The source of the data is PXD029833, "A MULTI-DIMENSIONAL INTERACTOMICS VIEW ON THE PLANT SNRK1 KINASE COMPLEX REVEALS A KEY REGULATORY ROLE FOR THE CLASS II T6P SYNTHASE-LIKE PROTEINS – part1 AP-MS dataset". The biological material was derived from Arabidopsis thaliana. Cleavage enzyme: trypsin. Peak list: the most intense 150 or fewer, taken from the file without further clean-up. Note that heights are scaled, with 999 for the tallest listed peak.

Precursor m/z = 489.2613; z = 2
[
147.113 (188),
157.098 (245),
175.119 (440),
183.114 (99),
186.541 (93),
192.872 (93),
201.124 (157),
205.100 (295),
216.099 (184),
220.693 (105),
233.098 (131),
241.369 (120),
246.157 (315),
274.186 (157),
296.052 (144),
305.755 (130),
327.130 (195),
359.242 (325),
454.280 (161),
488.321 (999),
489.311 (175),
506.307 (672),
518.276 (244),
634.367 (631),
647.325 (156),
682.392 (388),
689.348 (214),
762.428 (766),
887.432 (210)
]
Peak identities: y1 +R = 175.119, y2 +A = 246.157, y3 +L = 359.242, y4 +F = 506.307, y5 +Q = 634.367, y6 +Q = 762.428, b2 +TN = 216.099, b3-NH3 = 327.130
Match: TNQQFLAR
Assignment confidence: 99%
PTMs: none | Elemental formula: C42H68N14O13 | Monoisotopic mass: 976.5090 Da | Backbone bonds with an ion: 6 of 7 | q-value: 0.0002 | Order not fixed by the main ion series: T1-N2